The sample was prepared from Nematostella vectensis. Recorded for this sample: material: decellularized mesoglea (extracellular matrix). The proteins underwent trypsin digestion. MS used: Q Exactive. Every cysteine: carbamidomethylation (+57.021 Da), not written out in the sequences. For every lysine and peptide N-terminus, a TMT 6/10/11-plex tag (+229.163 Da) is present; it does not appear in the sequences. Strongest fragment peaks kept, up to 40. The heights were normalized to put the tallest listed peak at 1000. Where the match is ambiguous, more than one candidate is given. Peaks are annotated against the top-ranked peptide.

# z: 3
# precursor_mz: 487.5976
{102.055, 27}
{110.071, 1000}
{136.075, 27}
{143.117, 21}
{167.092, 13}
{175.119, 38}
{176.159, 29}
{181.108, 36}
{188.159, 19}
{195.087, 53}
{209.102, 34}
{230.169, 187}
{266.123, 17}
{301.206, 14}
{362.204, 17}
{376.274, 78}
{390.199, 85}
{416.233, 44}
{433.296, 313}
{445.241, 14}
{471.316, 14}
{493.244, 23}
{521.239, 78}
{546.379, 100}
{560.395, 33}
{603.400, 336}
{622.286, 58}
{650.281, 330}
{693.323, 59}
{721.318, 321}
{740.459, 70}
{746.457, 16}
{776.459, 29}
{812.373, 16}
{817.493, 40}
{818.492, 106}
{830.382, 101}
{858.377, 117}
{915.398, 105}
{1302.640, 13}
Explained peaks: 110.071 -> imm. H; 167.092 -> int(HG-CO); 181.108 -> int(AH-CO); 195.087 -> int(HG); 209.102 -> int(AH); 230.169 -> intact tag; 266.123 -> int(AHG); 362.204 -> a1; 376.274 -> y1; 390.199 -> b1; 433.296 -> y2; 493.244 -> a2; 521.239 -> b2; 546.379 -> y3; 603.400 -> y4; 622.286 -> a3; 650.281 -> b3; 693.323 -> a4; 721.318 -> b4; 740.459 -> y5; 830.382 -> a5; 858.377 -> b5; 915.398 -> b6
Rank 1: CMQ[+0.9840]AHGIGK
Probability: 0.99
Elemental formula: C56[13C]8H107N15[15N]2O17S2
Intensity explained: 88%
Bonds covered: 8 of 8
Protein's organism: Nematostella vectensis